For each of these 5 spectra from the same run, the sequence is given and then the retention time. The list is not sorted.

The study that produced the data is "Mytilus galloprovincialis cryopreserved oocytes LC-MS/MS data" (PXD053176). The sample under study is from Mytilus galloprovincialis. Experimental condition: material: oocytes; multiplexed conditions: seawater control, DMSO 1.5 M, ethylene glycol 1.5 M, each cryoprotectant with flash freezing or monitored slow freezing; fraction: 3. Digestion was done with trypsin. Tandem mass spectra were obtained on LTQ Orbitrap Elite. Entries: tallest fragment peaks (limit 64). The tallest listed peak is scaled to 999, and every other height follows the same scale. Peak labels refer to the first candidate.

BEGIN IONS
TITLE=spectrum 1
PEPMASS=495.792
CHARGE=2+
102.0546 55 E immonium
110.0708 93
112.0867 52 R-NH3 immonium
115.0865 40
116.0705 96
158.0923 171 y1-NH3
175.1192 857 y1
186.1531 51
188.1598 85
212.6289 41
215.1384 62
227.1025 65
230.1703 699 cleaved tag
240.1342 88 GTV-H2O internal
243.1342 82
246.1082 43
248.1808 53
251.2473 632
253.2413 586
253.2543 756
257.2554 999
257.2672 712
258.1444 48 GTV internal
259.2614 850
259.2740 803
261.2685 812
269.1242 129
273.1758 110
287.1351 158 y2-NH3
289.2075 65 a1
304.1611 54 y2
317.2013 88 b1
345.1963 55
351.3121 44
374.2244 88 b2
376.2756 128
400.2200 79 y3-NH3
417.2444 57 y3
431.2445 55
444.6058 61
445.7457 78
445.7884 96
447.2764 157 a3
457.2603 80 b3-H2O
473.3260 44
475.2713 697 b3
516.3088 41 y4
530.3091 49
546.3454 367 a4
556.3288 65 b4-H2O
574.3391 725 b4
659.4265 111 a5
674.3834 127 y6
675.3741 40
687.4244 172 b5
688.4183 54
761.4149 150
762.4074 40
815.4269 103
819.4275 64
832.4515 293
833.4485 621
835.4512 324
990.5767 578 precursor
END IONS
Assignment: (+229.16)-SGTVLER - confident, 99%
Recorded at 59.6 min

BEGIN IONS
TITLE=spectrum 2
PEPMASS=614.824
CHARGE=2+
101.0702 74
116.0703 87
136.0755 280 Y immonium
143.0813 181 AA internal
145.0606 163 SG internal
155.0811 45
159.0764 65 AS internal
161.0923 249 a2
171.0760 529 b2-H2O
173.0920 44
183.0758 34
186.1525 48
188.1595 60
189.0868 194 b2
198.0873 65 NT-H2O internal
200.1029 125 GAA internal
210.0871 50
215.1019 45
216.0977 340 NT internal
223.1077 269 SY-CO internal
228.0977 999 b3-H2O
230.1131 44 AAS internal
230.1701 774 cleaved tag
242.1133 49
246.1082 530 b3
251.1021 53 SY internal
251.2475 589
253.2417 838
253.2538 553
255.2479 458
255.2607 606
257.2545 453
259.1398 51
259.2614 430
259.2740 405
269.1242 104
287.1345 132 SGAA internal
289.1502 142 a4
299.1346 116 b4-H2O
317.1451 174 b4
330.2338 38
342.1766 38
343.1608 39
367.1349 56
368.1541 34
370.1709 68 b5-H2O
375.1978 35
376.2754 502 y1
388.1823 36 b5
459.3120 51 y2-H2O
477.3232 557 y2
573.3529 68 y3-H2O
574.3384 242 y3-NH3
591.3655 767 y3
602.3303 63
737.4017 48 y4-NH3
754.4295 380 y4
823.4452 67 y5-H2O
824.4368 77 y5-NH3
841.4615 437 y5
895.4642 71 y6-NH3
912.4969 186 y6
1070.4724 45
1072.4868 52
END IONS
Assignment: TSGAASYNTK(+229.16) - confident, 99%
Recorded at 46.3 min

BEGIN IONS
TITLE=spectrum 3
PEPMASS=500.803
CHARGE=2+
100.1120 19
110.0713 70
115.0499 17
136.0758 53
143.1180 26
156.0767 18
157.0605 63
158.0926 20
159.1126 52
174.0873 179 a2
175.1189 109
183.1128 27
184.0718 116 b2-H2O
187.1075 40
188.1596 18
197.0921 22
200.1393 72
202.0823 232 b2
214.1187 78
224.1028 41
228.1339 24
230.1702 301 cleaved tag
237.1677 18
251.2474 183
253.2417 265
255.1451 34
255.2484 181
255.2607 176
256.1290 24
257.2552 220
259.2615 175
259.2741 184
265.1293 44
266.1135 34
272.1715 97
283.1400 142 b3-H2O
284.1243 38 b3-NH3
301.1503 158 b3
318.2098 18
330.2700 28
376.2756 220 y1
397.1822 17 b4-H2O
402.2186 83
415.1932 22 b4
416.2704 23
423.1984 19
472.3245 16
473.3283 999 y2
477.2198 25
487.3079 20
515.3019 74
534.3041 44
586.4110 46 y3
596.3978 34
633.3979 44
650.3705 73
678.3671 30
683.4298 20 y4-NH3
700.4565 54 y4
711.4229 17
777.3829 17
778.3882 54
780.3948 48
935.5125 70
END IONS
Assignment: NSVNIPK(+229.16) - confident, 98%
Recorded at 68.6 min

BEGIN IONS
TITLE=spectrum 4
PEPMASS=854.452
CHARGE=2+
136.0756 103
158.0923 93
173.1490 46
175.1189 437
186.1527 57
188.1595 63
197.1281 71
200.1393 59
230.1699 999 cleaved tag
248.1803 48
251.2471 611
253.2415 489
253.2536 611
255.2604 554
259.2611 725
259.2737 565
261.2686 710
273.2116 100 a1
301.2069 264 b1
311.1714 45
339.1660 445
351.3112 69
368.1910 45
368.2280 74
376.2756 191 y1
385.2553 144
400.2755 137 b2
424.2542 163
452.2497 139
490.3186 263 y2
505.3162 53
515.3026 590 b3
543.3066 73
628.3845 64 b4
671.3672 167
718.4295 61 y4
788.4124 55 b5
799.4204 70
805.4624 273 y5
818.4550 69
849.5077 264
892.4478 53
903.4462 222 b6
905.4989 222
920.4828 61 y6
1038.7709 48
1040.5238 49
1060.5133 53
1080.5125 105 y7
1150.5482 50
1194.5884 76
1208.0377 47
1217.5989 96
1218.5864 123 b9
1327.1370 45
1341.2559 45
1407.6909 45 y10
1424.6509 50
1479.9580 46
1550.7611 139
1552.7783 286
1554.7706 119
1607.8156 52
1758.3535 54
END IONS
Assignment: (+229.16)-AVDIC(+57.02)N(+0.98)SLDNK(+229.16) - confident, 99%
Recorded at 108.0 min

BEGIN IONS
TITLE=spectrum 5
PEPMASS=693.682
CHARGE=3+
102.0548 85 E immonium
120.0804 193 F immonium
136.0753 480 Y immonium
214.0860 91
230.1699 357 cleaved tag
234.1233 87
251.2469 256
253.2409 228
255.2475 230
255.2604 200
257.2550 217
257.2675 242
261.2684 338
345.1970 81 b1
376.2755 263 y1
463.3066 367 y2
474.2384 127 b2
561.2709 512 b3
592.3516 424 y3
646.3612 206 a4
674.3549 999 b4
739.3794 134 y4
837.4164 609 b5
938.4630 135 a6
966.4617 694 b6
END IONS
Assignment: (+229.16)-DESLYEINFM(+15.99)ESK(+229.16) - confident, 99%
Recorded at 135.3 min